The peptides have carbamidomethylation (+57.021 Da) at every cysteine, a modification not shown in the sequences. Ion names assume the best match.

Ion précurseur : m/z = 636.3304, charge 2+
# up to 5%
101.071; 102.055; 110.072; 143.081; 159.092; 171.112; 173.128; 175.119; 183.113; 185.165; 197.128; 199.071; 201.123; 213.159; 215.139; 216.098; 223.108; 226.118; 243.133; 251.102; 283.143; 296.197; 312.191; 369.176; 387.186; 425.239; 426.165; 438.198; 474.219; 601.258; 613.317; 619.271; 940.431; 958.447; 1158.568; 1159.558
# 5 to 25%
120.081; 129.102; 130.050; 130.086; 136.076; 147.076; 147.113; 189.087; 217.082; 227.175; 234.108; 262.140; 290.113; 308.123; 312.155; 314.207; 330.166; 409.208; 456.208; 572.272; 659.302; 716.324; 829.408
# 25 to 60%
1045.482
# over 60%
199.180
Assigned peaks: y1 at 147.11, y2 at 262.14, y3 at 409.21, y4 at 572.27, y5 at 659.30, y6 at 716.32, y7 at 829.41, y8 at 958.45, y9 at 1045.48, y10 at 1158.57, b2 at 227.18, b3 at 314.21, y1-H2O at 129.10, y1-NH3 at 130.09, y8-H2O at 940.43, b3-H2O at 296.20, b4-H2O at 425.24, a2 at 199.18, int LG at 171.11, int IS-CO at 173.13, int IS-H2O at 183.11, int SE-CO at 189.09, int SE-H2O at 199.07, int IS at 201.12, int EL-CO at 215.14, int SE at 217.08, int SY-CO at 223.11, int EL at 243.13, int SY at 251.10, int GSY-H2O at 290.11, int GSY at 308.12, int ISE-H2O at 312.16, int ISE at 330.17, int SELG at 387.19, int YFD at 426.17, E immonium at 102.06, F immonium at 120.08, Y immonium at 136.08
Proposed sequence: IISELGSYFDK - firm, 99%
Chemical formula: C59H90N12O19
Calculated monoisotopic mass: 1270.6445 Da
Error: +1.4 ppm
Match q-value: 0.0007
Measured neutral mass: 1270.646 Da
Order not shown by the fragments: none

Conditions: The sample was prepared from Synechococcus elongatus PCC 7942 = FACHB-805. Isolated thylakoid membranes digested in-solution with trypsin (Rapigest, ammonium bicarbonate), C18 StageTip desalting; nanoLC-MS/MS on a Q Exactive in data-dependent top-10 mode; label-free quantification in Progenesis QI. Peptides were generated by digestion with trypsin. Instrument = Q Exactive.